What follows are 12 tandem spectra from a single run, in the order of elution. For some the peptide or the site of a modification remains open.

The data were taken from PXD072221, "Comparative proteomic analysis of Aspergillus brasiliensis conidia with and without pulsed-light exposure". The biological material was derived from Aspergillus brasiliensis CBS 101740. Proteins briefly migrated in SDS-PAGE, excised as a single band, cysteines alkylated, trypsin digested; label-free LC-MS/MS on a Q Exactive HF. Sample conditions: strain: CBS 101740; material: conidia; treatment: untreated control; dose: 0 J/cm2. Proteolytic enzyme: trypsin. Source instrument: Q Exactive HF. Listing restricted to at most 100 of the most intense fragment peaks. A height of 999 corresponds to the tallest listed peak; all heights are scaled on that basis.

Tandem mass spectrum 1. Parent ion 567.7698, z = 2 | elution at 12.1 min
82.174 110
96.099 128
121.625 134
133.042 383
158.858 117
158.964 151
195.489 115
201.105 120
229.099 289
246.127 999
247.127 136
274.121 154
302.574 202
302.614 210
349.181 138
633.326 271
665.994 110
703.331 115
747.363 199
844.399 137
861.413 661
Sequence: C[Carbamidomethyl]LNNGNISSR, very likely
Backbone bonds with an ion: 4 of 9
Species: Aspergillus brasiliensis
Measured neutral mass: 1133.525 Da
Order taken from the database: C1-L2, G5-I7, S8-R10
Fragment ions:
a1	133.042
a2	246.127
b2	274.121
y3	349.181
y6	633.326
y7	747.363
y8	861.413

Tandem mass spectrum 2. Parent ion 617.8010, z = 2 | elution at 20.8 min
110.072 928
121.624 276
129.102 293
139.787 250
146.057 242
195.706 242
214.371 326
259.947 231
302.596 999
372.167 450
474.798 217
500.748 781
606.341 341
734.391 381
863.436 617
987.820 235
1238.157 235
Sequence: YAHEQFGLNR, very likely
Backbone bonds with an ion: 4 of 9
Species: Aspergillus brasiliensis
Measured neutral mass: 1233.587 Da
Order taken from the database: Y1-A2, F6-R10
Fragment ions:
immonium H	110.072
b3	372.167
y8++	500.748
y5	606.341
y6	734.391
y7	863.436

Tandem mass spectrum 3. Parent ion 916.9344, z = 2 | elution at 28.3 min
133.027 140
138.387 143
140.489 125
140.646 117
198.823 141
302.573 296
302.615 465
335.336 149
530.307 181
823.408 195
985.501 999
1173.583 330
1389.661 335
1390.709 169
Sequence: STPSATDSTPSGVDAVNAR, toss-up
Measured neutral mass: 1831.854 Da
Fragment ions:
y5	530.307
y10	985.501
y12	1173.583
y14	1389.661

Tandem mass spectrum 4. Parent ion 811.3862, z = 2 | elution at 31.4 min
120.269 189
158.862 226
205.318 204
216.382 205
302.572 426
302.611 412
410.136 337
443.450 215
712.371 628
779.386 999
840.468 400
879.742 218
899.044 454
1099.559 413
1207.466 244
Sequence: DFM[Oxidation]LSGDKPPNAASR, very likely
Backbone bonds with an ion: 4 of 14
Species: Aspergillus brasiliensis
Measured neutral mass: 1620.758 Da
Order taken from the database: D1-M3, S5-D7, P9-R15
Fragment ions:
b3	410.136
y7	712.371
p-CH4SO++	779.386
y8	840.468
y11	1099.559

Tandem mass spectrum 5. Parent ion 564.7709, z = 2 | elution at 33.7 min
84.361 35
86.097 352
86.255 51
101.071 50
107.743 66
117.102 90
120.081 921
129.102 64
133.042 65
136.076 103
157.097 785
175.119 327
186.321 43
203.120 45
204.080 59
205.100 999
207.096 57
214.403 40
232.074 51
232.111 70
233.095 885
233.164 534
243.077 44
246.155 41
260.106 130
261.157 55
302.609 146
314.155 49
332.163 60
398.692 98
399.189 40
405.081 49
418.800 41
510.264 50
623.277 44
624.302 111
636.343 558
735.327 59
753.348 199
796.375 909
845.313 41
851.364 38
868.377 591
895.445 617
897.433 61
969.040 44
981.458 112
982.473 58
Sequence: FLDENTYAR, near certain
Backbone bonds with an ion: 7 of 8
Species: Aspergillus brasiliensis
Measured neutral mass: 1127.527 Da
Order taken from the database: T6-Y7
Fragment ions:
immonium L/I	86.097
immonium F	120.081
immonium Y	136.076
y1	175.119
a2	233.164
y2	246.155
b2	261.157
y4	510.264
y5	624.302
y6	753.348
y7	868.377
y8	981.458

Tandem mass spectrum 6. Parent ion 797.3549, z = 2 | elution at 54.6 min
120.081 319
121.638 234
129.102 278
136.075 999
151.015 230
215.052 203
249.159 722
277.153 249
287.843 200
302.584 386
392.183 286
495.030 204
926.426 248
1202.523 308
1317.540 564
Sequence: YLDFEESEGSYVR, very likely
Backbone bonds with an ion: 3 of 12
Species: Aspergillus brasiliensis
Measured neutral mass: 1592.695 Da
Order taken from the database: Y1-L2, F4-E5, E6-R13
Fragment ions:
immonium F	120.081
immonium Y	136.075
a2	249.159
b2	277.153
b3	392.183
y8	926.426
y10	1202.523
y11	1317.540

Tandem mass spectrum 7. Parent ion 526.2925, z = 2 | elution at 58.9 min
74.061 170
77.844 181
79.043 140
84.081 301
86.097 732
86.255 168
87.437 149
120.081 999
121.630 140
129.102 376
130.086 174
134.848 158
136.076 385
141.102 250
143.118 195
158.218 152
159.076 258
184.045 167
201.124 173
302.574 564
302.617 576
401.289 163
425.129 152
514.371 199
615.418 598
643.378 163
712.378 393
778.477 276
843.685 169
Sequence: DGTYTLILR, near certain
Backbone bonds with an ion: 4 of 8
Species: Aspergillus brasiliensis
Measured neutral mass: 1050.570 Da
Order taken from the database: D1-T3, I7-R9
Fragment ions:
immonium T	74.061
immonium L/I	86.097
immonium Y	136.076
y3	401.289
y4	514.371
y5	615.418
y6	778.477

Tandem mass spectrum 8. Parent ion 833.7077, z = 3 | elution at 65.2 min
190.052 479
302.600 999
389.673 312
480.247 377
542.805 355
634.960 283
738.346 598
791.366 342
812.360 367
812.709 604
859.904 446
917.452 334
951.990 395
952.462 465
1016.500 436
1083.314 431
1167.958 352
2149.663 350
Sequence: [Acetyl]-M[Oxidation]DYEALKDQWSDVEDRDGIR, very likely
Backbone bonds with an ion: 4 of 19
Species: Aspergillus brasiliensis
Measured neutral mass: 2498.101 Da
Order taken from the database: D2-L6, K7-D8, Q9-D12, V13-R20
Fragment ions:
b1	190.052
y8++	480.247
y12++	738.346
y14++	859.904

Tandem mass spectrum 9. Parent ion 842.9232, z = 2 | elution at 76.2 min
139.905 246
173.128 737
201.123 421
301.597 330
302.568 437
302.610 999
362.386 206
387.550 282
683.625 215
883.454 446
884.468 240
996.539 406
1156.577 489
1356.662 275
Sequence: SIEAQC[Carbamidomethyl]LGFEVYLR, very likely
Backbone bonds with an ion: 4 of 13
Species: Aspergillus brasiliensis
Measured neutral mass: 1683.832 Da
Order taken from the database: S1-I2, E3-Q5, G8-R14
Fragment ions:
a2	173.128
b2	201.123
y7	883.454
y8	996.539
y9	1156.577

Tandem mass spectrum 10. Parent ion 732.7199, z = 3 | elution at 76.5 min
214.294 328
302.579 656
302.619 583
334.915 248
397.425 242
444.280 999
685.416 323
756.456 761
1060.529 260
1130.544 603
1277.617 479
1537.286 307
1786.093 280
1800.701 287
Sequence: GNDQVRFELAFYAIQPSIK, very likely
Backbone bonds with an ion: 5 of 18
Species: Aspergillus brasiliensis
Measured neutral mass: 2195.138 Da
Order taken from the database: G1-A10, I14-Q15, P16-K19
Fragment ions:
y4	444.280
y6	685.416
y7	756.456
b10	1130.544
b11	1277.617

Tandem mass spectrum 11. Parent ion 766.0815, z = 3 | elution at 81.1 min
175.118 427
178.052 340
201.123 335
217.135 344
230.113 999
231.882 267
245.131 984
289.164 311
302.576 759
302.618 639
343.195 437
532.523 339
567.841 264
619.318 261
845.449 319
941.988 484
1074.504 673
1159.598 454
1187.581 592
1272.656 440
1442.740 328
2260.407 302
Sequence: TQLAPETLGLIWQIADKENR, very likely
Backbone bonds with an ion: 8 of 19
Species: Aspergillus brasiliensis
Measured neutral mass: 2295.223 Da
Order taken from the database: T1-Q2, P5-L10, W12-Q13, I14-E18
Fragment ions:
y1	175.118
b2	230.113
y2	289.164
b3	343.195
y7	845.449
y16++	941.988
y9	1159.598
y10	1272.656

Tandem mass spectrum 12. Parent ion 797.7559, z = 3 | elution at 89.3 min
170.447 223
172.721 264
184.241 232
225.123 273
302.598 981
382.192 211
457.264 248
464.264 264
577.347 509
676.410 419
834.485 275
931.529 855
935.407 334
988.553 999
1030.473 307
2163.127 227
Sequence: GTGDIDNVYLLEIGPGTVLAAFR, very likely
Backbone bonds with an ion: 7 of 22
Species: Aspergillus brasiliensis
Measured neutral mass: 2390.246 Da
Order taken from the database: G1-Y9, L10-I13, G16-T17, A20-R23
Fragment ions:
y9-H2O++	457.264
y4	464.264
y5	577.347
y6	676.410
y8	834.485
y9	931.529
b9	935.407
y10	988.553
b10-H2O	1030.473